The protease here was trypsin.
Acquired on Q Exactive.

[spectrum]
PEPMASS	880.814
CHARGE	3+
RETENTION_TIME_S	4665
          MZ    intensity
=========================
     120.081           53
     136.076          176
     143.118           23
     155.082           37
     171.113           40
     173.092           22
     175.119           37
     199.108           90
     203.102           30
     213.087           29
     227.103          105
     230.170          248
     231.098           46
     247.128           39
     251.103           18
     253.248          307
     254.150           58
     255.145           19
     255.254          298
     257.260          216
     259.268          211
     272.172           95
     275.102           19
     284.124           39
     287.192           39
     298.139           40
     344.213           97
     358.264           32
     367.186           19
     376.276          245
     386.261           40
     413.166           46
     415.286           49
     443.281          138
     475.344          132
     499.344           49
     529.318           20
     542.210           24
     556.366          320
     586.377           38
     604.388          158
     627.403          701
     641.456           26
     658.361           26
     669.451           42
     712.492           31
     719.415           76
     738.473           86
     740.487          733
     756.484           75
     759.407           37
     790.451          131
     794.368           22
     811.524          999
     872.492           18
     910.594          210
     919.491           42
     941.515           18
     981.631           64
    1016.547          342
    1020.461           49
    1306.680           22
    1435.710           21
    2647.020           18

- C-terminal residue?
  K (lysine).

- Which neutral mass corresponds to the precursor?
  The neutral mass is 2639.420 Da, from (m/z − 1.00728) × 3.

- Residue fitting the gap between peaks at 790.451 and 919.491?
  A residue mass of 129.043, that of glutamate (E), matches the observed gap of 129.040.

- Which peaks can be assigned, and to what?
  136.076 is Y immonium, 143.118 is AV-CO internal, 155.082 is AT-H2O internal, 171.113 is AV internal, 173.092 is AT internal, 199.108 is PE-CO internal, 203.102 is TE-CO internal, 213.087 is TE-H2O internal, 227.103 is PE internal, 230.170 is whole tag, 231.098 is TE internal, 251.103 is YS internal, 298.139 is PEA internal, 344.213 is b1, 358.264 is y1-H2O, 376.276 is y1, 413.166 is PEAD internal, 415.286 is a2, 443.281 is b2, 475.344 is y2, 542.210 is PEADE internal, 556.366 is b3, 586.377 is y3-H2O, 604.388 is y3, 627.403 is b4, 712.492 is a5, 719.415 is y4, 740.487 is b5, 790.451 is y5, 811.524 is b6, 910.594 is b7, 919.491 is y6, 981.631 is b8, 1016.547 is y7

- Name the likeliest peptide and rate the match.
  * [TMT6plex]-NVLAIAVATEYSYPEADEVK[TMT6plex] [99%]

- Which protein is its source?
  60S acidic ribosomal protein P0 (KIW84_075106, A0A9D4VU31, Pisum sativum), residues 340 to 359 (shared; other genes: 1).

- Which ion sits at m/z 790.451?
  m/z: 790.451 | Ion: y5 | Description: the last 5 residues (ADEVK), charge 1+

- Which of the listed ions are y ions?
  y1, y2, y3, y4, y5, y6 and y7.

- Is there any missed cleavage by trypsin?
  None were missed.